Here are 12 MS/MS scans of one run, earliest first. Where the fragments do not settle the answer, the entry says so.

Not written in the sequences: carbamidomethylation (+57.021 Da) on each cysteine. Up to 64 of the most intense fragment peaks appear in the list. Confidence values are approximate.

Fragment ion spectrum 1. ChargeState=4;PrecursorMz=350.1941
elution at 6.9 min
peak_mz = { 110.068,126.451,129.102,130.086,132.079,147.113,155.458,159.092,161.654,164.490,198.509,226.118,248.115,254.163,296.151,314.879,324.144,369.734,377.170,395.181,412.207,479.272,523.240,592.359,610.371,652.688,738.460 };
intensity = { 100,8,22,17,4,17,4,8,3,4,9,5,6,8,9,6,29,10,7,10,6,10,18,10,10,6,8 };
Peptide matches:
1. HWAQHPRPQLK: firm
Calculated mass: 1396.7476 Da; Organism: Sordaria macrospora; Observed mass: 1396.747 Da; Order not shown by the fragments: H1-W2, P6-L10
Peak identities: y1-H2O 129.102; y1-NH3 130.086; y1 147.113; W immonium 159.092; int. PQ 226.118; int. PR 254.163; a2 296.151; b2 324.144; y6^2+ 369.734; b3-H2O 377.170; b3 395.181; int. PRPQ 479.272; b4 523.240; int. PRPQL 592.359; y6 738.460

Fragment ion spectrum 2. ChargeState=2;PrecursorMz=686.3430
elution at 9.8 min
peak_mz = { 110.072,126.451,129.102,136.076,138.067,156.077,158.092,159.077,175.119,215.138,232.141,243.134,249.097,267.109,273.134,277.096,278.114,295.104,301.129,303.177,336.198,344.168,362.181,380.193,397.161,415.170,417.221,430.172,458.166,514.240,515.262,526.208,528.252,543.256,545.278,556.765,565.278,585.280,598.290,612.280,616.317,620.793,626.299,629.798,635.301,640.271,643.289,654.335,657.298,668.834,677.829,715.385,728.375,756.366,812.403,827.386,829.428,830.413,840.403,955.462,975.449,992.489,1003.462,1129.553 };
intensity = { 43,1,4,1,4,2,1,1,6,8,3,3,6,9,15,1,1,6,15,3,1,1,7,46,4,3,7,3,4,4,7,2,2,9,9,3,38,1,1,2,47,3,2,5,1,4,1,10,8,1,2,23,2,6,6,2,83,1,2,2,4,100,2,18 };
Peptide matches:
1. IEHYNVAQNAGR: firm
Calculated mass: 1370.6691 Da; Organism: Sordaria macrospora; Observed mass: 1370.671 Da; Order not shown by the fragments: none
Peak identities: H immonium 110.072; Y immonium 136.076; y1-NH3 158.092; y1 175.119; a2 215.138; y2 232.141; b2 243.134; int. EH-H2O 249.097; int. EH 267.109; int. HY-CO 273.134; int. YN 278.114; int. HY 301.129; y3 303.177; b3-H2O 362.181; b3 380.193; int. HYN 415.170; y4 417.221; int. EHY 430.172; int. HYNV 514.240; a4 515.262; y5-NH3 528.252; b4 543.256; y5 545.278; y10-NH3^2+ 556.765; y10^2+ 565.278; y6 616.317; y11-H2O^2+ 620.793; y11^2+ 629.798; b5-NH3 640.271; b5 657.298; precursor-NH3^2+ 677.829; y7 715.385; a6 728.375; b6 756.366; y8-NH3 812.403; y8 829.428; b8 955.462; y9 992.489; y10 1129.553

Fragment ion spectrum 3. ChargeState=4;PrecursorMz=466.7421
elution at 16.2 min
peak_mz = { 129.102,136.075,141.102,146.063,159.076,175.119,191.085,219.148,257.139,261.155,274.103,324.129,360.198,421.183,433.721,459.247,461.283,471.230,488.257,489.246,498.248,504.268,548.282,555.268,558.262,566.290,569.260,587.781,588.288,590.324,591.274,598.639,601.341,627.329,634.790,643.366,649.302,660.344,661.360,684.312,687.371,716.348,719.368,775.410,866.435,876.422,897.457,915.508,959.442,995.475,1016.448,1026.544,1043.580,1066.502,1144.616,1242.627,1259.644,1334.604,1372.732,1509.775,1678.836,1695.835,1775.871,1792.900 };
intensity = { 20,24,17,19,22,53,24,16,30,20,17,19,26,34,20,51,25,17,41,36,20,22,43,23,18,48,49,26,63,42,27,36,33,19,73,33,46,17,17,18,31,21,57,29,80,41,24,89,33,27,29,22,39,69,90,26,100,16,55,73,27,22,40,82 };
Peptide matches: unidentified
Observed mass: 1862.939 Da
Several fragments fit a peptide of similar m/z: HFVGNEQEHFR (3+, m/z 467.22): y1 175.119; y3 459.247; b5 555.268; y4 588.288; b6 684.312; y5 716.348; y8 1016.448

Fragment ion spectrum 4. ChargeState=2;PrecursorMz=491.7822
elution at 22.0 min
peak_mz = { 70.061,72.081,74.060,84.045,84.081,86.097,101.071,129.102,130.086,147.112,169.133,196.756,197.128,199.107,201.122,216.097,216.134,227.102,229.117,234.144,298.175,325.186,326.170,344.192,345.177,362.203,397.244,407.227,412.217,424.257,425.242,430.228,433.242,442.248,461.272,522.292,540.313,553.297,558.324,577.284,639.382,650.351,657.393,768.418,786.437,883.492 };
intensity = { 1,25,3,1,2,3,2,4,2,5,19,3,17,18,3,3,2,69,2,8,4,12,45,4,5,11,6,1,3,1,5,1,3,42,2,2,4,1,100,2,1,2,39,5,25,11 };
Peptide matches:
1. VPEVPVQSK: firm
Calculated mass: 981.5495 Da; Organism: Sordaria macrospora; Observed mass: 981.550 Da; Order not shown by the fragments: none
Peak identities: V immonium 72.081; E-H2O immonium 84.045; K-NH3 immonium 84.081; Q immonium 101.071; y1-H2O 129.102; y1-NH3 130.086; y1 147.112; a2 169.133; b2 197.128; int. PE-CO 199.107; int. EV-CO 201.122; int. QS 216.097; y2-H2O 216.134; int. PE 227.102; int. EV 229.117; y2 234.144; a3 298.175; int. PVQ 325.186; b3 326.170; y3-H2O 344.192; y3-NH3 345.177; y3 362.203; a4 397.244; b4-H2O 407.227; int. PVQS 412.217; int. VPVQ 424.257; b4 425.242; y8-H2O^2+ 433.242; y8^2+ 442.248; y4 461.272; b5 522.292; y5-H2O 540.313; y5 558.324; y6-H2O 639.382; int. PEVPVQ 650.351; y6 657.393; y7-H2O 768.418; y7 786.437; y8 883.492

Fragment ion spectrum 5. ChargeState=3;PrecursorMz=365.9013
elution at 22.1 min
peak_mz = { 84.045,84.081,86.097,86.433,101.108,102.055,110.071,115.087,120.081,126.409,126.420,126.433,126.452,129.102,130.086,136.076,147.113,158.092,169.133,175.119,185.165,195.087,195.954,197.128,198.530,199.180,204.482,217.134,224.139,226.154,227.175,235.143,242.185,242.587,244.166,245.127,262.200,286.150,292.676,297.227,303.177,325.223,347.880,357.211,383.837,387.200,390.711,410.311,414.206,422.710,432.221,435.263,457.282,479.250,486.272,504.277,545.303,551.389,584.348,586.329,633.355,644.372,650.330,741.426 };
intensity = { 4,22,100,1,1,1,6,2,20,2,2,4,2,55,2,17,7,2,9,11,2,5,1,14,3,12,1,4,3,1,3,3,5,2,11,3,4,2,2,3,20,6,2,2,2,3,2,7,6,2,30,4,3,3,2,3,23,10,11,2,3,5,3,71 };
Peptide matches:
1. LLKPVIEQR: firm
Calculated mass: 1094.6812 Da; Organism: Sordaria macrospora; Observed mass: 1094.682 Da; Order not shown by the fragments: none
Peak identities: E-H2O immonium 84.045; K-NH3 immonium 84.081; L/I immonium 86.097; K immonium 101.108; E immonium 102.055; y1-NH3 158.092; b3-H2O^2+ 169.133; y1 175.119; int. PV 197.128; a2 199.180; int. KP 226.154; b2 227.175; int. LK 242.185; y2-NH3 286.150; y2 303.177; int. KPV 325.223; y3-H2O 414.206; y3 432.221; y7^2+ 435.263; y4 545.303; b5 551.389; y5 644.372; y6 741.426

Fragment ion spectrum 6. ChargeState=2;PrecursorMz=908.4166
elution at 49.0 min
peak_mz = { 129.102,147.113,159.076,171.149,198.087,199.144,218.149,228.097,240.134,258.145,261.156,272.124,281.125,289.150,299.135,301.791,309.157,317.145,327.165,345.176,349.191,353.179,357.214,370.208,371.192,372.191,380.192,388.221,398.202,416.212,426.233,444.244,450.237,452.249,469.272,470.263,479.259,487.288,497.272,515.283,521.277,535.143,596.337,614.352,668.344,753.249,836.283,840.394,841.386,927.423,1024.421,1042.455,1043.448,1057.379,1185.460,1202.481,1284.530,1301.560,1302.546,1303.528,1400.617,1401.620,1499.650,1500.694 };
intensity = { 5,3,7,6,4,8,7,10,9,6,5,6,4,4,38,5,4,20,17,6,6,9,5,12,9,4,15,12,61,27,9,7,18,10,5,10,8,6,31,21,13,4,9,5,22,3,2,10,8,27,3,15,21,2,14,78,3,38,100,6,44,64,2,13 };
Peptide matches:
1. ASGTVVVCDSGDFATMAK: firm
Calculated mass: 1814.8179 Da; Organism: Sordaria macrospora; Observed mass: 1814.819 Da; Order not shown by the fragments: A1-S2, G3-T4, G11-D12
Peak identities: y1-H2O 129.102; y1 147.113; b2 159.076; int. VV-CO 171.149; b3-H2O 198.087; int. VV 199.144; y2 218.149; int. GTV-H2O 240.134; int. GTV 258.145; a4 289.150; b4-H2O 299.135; b4 317.145; int. SGTV 345.176; y3 349.191; int. GTVV 357.214; a5 388.221; b5-H2O 398.202; b5 416.212; y4 450.237; a6 487.288; b6-H2O 497.272; b6 515.283; y5 521.277; b7-H2O 596.337; b7 614.352; y6 668.344; y8 840.394; y9 927.423; y10 1042.455; y11-NH3 1185.460; y11 1202.481; y12-NH3 1284.530; y12 1301.560; y13 1400.617; y13 13C 1401.620

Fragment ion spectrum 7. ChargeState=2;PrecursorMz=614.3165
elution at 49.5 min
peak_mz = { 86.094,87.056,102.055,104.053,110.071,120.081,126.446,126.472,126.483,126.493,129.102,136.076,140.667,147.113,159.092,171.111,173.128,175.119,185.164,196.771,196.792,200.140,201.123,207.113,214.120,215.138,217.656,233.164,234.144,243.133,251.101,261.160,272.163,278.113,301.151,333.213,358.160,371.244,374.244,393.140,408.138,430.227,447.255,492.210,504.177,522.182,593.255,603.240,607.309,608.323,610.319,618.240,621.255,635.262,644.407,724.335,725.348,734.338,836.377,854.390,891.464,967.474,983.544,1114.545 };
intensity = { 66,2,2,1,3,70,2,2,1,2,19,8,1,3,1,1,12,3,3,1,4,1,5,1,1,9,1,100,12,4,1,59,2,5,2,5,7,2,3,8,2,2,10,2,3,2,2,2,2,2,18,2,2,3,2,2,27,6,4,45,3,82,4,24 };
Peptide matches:
1. [Acetyl]-M[Oxidation]RHKQDINK: fair
Observed mass: 1226.618 Da
Peak identities: L/I immonium 86.094; N immonium 87.056; M immonium 104.053; H immonium 110.071; y1-H2O 129.102; y1 147.113; y2 261.160; y3 374.244; b6-H2O 836.377; b6 854.390; b7 967.474

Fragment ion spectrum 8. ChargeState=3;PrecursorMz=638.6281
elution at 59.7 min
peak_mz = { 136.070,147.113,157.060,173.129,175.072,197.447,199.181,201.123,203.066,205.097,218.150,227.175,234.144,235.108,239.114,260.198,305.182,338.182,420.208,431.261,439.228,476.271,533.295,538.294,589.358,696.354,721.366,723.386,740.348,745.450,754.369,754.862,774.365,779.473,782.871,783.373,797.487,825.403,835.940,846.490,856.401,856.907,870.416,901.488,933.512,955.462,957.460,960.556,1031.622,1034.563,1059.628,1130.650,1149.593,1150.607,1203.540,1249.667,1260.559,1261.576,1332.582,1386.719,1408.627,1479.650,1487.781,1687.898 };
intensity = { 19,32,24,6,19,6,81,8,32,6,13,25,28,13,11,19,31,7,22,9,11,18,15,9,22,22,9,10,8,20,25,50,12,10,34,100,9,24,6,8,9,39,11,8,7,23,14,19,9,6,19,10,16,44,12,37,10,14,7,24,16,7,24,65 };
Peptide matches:
1. SDFGPNRWEEYLDASK: firm
Calculated mass: 1912.8592 Da; Observed mass: 1912.862 Da; Order not shown by the fragments: S1-D2, P5-R7, W8-E9
Peak identities: y1 147.113; a2 175.072; b2 203.066; y2 234.144; y3 305.182; y4 420.208; y5 533.295; y6 696.354; y12^2+ 754.369; b7 774.365; y13^2+ 782.871; y7 825.403; y14^2+ 856.401
Likely interfering peptide: LLTVTHVDTSTGVLSELK (3+, m/z 638.36): b2 227.175; y2 260.198; y4 476.271; y5 589.358; y8 846.490; y11 1149.593

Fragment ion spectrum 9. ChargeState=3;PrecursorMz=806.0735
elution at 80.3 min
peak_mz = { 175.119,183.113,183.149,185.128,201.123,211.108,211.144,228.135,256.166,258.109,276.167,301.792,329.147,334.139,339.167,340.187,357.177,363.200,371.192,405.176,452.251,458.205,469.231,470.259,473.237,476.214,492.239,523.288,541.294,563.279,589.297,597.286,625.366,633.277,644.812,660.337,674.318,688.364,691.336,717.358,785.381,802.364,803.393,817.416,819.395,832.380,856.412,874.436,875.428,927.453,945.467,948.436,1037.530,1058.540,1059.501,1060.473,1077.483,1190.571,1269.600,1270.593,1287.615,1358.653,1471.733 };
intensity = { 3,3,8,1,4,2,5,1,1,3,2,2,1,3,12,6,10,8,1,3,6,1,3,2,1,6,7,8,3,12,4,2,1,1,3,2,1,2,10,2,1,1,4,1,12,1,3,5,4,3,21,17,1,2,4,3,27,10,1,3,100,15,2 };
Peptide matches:
1. EVQIAFDAAIAPLEEQQAESTR: firm
Calculated mass: 2415.1918 Da; Organism: Sordaria macrospora; Observed mass: 2415.199 Da; Order not shown by the fragments: E1-Q3
Peak identities: y1 175.119; int. PL-CO 183.149; int. IA 185.128; a2 201.123; b2-H2O 211.108; int. PL 211.144; int. VQ 228.135; int. AAI 256.166; int. EQ 258.109; y2 276.167; int. QAE 329.147; int. AFD 334.139; b3-H2O 339.167; int. PLE 340.187; b3 357.177; y3 363.200; int. DAAI 371.192; int. AFDA 405.176; b4-H2O 452.251; int. PLEE 469.231; b4 470.259; y4 492.239; b5-H2O 523.288; b5 541.294; y5 563.279; int. PLEEQ 597.286; y6-NH3 674.318; b6 688.364; y6 691.336; b7-H2O 785.381; y7-NH3 802.364; b7 803.393; y7 819.395; b8-H2O 856.412; b8 874.436; b9-H2O 927.453; b9 945.467; y8 948.436; b10 1058.540; y9 1077.483; y10 1190.571; y11-H2O 1269.600; y11-NH3 1270.593; y11 1287.615; y12 1358.653; y13 1471.733

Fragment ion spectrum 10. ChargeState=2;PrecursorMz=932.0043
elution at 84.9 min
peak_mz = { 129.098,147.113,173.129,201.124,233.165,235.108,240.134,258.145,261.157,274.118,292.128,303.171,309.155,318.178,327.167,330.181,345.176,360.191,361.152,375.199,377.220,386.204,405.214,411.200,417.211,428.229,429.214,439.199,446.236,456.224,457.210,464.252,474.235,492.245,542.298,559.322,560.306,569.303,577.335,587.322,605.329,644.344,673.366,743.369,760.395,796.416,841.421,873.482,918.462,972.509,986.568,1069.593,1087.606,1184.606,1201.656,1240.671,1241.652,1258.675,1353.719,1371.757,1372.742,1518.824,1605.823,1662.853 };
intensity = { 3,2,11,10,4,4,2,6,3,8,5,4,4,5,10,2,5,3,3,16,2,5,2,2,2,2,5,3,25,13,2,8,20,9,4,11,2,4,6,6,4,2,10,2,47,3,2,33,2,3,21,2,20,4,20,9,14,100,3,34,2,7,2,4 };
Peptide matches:
1. SLGSFIGNTLISNLAGGNK: firm
Calculated mass: 1861.9898 Da; Organism: Sordaria macrospora; Observed mass: 1861.994 Da; Order not shown by the fragments: S1-L2
Peak identities: y1 147.113; a2 173.129; b2 201.124; int. SF 235.108; b3-H2O 240.134; b3 258.145; y2 261.157; int. GSF-H2O 274.118; int. GSF 292.128; y3 318.178; b4-H2O 327.167; b4 345.176; y4 375.199; int. IGNT 386.204; int. LGSF 405.214; y5-NH3 429.214; y5 446.236; a5 464.252; b5-H2O 474.235; b5 492.245; y6-NH3 542.298; y6 559.322; a6 577.335; b6-H2O 587.322; b6 605.329; b7-H2O 644.344; y7 673.366; y8-NH3 743.369; y8 760.395; y9 873.482; b10-H2O 972.509; y10 986.568; y11-H2O 1069.593; y11 1087.606; y12 1201.656; y13-H2O 1240.671; y13-NH3 1241.652; y13 1258.675; y14 1371.757; y15 1518.824

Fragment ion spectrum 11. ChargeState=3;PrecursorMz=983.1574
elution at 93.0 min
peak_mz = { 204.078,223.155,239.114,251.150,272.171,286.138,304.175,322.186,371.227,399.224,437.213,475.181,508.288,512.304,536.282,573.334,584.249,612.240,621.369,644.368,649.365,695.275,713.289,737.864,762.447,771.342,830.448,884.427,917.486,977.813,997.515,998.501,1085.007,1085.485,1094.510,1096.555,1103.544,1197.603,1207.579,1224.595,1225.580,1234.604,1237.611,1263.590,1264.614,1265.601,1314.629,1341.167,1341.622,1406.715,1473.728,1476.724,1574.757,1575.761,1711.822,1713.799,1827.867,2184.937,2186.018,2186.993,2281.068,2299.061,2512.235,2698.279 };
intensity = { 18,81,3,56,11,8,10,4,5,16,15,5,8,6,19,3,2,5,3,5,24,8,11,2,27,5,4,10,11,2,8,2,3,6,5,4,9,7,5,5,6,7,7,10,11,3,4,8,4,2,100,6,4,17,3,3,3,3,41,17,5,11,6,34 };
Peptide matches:
1. HIADVIIPDFDHTPICWSWASTIPR: firm
Calculated mass: 2946.4487 Da; Organism: Sordaria macrospora; Observed mass: 2946.450 Da; Order not shown by the fragments: H1-I2, P8-D11, P14-I15, S21-I23, P24-R25
Peak identities: a2 223.155; int. HT 239.114; b2 251.150; y2 272.171; int. ADV 286.138; b3-H2O 304.175; b3 322.186; int. IADV 399.224; b4 437.213; int. PDFD 475.181; a5 508.288; b5 536.282; y5 573.334; int. PDFDH 612.240; a6 621.369; y6 644.368; b6 649.365; int. PDFDHT 713.289; b13^2+ 737.864; b7 762.447; y7 830.448; y8 917.486; y18-NH3^2+ 1085.007; y9 1103.544; y20-H2O^2+ 1197.603; y10 1263.590; y12 1473.728; y13 1574.757; y14 1711.822; y18 2186.018; y19-H2O 2281.068; y19 2299.061

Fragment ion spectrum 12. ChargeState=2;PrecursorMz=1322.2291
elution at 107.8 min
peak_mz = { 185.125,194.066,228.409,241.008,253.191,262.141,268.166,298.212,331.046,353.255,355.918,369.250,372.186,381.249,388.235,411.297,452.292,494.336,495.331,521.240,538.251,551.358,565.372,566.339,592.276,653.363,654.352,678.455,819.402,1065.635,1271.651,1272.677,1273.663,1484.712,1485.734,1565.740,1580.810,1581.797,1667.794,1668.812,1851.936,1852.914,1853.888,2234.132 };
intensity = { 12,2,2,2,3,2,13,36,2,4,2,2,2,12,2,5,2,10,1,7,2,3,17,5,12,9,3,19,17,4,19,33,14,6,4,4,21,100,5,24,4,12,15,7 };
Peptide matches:
1. IALLPVALGQSPPDPELINLAMQDK: good
Calculated mass: 2642.4353 Da; Organism: Sordaria macrospora; Observed mass: 2642.444 Da; Order not shown by the fragments: I1-L3, P5-A7, G9-S11, P12-I18, N19-L20, M22-Q23, D24-K25
Peak identities: y2 262.141; int. PVA 268.166; b3 298.212; y3-H2O 372.186; int. LPVA 381.249; b4 411.297; y4 521.240; y5 592.276; b7 678.455; y7 819.402; y14 1580.810; y17 1852.914

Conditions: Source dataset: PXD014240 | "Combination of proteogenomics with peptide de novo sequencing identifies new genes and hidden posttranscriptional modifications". Sampled organism(s): Sordaria macrospora. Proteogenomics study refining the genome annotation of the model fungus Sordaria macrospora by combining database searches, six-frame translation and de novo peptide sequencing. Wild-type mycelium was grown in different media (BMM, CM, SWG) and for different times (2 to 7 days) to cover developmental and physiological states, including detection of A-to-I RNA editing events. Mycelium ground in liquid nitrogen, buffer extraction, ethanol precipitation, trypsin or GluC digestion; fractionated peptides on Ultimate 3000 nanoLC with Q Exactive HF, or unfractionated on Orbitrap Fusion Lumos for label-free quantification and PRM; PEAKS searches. Conditions of this sample: strain: R19027 (wild type); genotype: wild type; genome: PRJNA391581; material: mycelium; time: 7 days; medium: BMM liquid medium; method: trypsin digestion, pH 8. The peptides result from digestion with trypsin.